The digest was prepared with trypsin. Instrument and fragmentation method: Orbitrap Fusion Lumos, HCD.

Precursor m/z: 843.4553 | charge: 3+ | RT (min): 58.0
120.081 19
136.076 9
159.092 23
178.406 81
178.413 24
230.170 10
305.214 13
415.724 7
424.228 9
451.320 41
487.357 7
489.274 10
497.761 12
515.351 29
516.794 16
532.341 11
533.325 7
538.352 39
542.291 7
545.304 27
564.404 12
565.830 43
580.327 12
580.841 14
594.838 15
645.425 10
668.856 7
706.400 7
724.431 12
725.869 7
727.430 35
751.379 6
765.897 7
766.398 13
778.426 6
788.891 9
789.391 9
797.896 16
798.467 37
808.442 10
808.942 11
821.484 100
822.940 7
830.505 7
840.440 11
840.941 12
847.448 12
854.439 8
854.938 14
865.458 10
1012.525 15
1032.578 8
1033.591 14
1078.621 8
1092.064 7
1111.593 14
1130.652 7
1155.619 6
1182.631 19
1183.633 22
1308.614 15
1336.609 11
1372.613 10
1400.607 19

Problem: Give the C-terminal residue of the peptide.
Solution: Lysine (K).

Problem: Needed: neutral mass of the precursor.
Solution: Applying (m/z − 1.00728) × 3 yields 2527.344 Da.

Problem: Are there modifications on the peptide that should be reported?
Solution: Yes: a TMTpro tag on the N-terminus, oxidation on M10 and a TMTpro tag on K18.

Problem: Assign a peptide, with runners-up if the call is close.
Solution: (+304.21)-PLPDAPHGVM(+15.99)DSGLPWSK(+304.21)
Posterior probability: 99%

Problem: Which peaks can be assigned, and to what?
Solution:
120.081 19 ?
136.076 9 ?
159.092 23 imm. W
178.406 81 ?
178.413 24 ?
230.170 10 ?
305.214 13 cleaved tag
415.724 7 ?
424.228 9 ?
451.320 41 y1
487.357 7 a2
489.274 10 ?
497.761 12 ?
515.351 29 b2
516.794 16 b7^2
532.341 11 ?
533.325 7 ?
538.352 39 y2
542.291 7 ?
545.304 27 b8^2
564.404 12 ?
565.830 43 ?
580.327 12 ?
580.841 14 ?
594.838 15 b9^2
645.425 10 ?
668.856 7 ?
706.400 7 ?
724.431 12 y3
725.869 7 b11^2
727.430 35 b4
751.379 6 ?
765.897 7 ?
766.398 13 ?
778.426 6 ?
788.891 9 b13-18^2
789.391 9 b13-18^2 13C
797.896 16 b13^2
798.467 37 b5
808.442 10 ?
808.942 11 ?
821.484 100 y4
822.940 7 ?
830.505 7 ?
840.440 11 ?
840.941 12 ?
847.448 12 ?
854.439 8 b14^2
854.938 14 b14^2 13C
865.458 10 ?
1012.525 15 ?
1032.578 8 b7
1033.591 14 ?
1078.621 8 y7
1092.064 7 ?
1111.593 14 ?
1130.652 7 ?
1155.619 6 ?
1182.631 19 ?
1183.633 22 ?
1308.614 15 ?
1336.609 11 ?
1372.613 10 ?
1400.607 19 ?

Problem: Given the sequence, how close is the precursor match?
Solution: Against the calculated m/z of 843.4536, the error is +2.0 ppm.

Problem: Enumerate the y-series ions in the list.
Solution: y1, y2, y3, y4 and y7.

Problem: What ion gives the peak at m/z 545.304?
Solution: m/z 545.304 = b8^2; the first 8 residues (PLPDAPHG), charge 2+.

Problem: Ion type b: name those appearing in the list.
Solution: b2, b4, b5, b7, b8, b9, b11, b13 and b14.